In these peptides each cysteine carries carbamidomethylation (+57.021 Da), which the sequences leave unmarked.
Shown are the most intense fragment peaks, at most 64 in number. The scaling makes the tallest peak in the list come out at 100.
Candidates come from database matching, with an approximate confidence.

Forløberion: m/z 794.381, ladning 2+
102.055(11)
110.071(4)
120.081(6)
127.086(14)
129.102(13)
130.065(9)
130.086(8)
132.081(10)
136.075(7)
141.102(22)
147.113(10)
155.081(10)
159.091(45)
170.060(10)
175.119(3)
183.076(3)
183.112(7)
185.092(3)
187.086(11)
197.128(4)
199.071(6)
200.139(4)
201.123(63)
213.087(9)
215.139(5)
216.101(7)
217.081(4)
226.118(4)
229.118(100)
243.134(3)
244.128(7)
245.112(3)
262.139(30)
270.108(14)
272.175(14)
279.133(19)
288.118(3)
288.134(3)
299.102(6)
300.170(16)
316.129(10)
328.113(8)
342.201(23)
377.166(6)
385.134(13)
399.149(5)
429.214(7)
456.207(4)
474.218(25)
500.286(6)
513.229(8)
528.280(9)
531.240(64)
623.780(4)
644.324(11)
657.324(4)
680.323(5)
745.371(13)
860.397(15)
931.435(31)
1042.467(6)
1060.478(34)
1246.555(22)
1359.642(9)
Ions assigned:
y1: 147.113
y2: 262.139
y3: 377.166
y4: 474.218
y5: 531.240
y6: 644.324
y7: 745.371
y8: 860.397
y9: 931.435
y10: 1060.478
y11: 1246.555
y11++: 623.780
y12: 1359.642
y12++: 680.323
b2: 229.118
b3: 342.201
b4: 528.280
b5: 657.324
y1-H2O: 129.102
y1-NH3: 130.086
y2-H2O: 244.128
y2-NH3: 245.112
y4-H2O: 456.207
y5-H2O: 513.229
y10-H2O: 1042.467
a2: 201.123
a4: 500.286
internal-GP-CO: 127.086
internal-GP: 155.081
internal-PD-CO: 185.092
internal-TI-H2O: 197.128
internal-DT-H2O: 199.071
internal-PD: 213.087
internal-TI: 215.139
internal-DT: 217.081
internal-EL: 243.134
internal-GPD: 270.108
internal-LW-CO: 272.175
internal-ADT: 288.118
internal-WE-CO: 288.134
internal-LW: 300.170
internal-WE: 316.129
internal-PDD: 328.113
internal-GPDD: 385.134
internal-ELW: 429.214
E immonium: 102.055
W immonium: 159.091
Candidate sequences: {"VELWEADTIGPDDK": "99%"}
Mods: none
Chemical formula: C70H106N16O26
Matched intensity: 84%
Measured neutral mass: 1586.747 Da
Order not shown by the fragments: V1-E2

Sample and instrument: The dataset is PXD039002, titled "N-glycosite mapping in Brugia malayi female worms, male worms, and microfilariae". Taxonomy: Brugia malayi. Sample conditions: material: microfilariae; time: microfilariae; treatment: PNGase F deglycosylation in 18O water; extract: total tryptic peptides (no enrichment). Protein digestion was performed with trypsin. The instrument in this experiment was Q Exactive; ions were fragmented by HCD.